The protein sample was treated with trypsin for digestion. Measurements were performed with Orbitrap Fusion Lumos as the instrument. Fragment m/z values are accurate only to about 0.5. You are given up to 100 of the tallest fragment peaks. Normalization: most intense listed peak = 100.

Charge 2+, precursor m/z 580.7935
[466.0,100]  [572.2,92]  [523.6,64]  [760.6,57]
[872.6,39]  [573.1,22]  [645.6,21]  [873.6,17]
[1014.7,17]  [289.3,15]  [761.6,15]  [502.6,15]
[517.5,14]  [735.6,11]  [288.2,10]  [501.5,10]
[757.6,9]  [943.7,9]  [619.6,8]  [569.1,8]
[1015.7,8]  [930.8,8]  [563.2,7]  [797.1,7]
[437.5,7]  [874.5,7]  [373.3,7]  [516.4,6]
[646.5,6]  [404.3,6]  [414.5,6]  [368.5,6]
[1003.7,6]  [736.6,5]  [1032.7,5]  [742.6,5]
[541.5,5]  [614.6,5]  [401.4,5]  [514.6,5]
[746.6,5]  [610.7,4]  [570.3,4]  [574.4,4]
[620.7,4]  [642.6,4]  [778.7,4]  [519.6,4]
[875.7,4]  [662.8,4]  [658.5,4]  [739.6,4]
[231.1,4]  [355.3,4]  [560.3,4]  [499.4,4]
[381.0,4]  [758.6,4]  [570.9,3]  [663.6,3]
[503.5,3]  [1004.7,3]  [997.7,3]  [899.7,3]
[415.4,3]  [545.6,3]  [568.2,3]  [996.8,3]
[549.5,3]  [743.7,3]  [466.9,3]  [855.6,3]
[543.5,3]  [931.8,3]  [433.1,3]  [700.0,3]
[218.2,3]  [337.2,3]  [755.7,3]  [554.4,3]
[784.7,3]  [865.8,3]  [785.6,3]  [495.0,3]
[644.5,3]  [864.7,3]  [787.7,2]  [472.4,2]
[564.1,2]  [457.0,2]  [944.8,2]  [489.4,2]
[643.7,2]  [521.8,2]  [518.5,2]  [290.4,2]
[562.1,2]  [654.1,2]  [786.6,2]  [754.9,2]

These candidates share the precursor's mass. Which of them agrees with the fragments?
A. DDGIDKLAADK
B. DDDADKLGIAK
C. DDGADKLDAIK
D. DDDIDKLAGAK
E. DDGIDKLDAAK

E, i.e. DDGIDKLDAAK.

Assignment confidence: 99%
Explained peaks: 218.2 [y2], 289.3 [y3], 404.3 [y4], 517.5 [y5], 645.6 [y6], 760.6 [y7], 930.8 [y9], 466.0 [y9 2+], 523.6 [y10 2+], 288.2 [b3], 401.4 [b4], 516.4 [b5], 644.5 [b6], 757.6 [b7], 872.6 [b8], 943.7 [b9], 1014.7 [b10], 739.6 [b7-H2O], 997.7 [b10-NH3], 572.2 [prec-H2O 2+], 518.5 [y5 isotope], 646.5 [y6 isotope], 758.6 [b7 isotope], 761.6 [y7 isotope], 931.8 [y9 isotope], 944.8 [b9 isotope], 1015.7 [b10 isotope]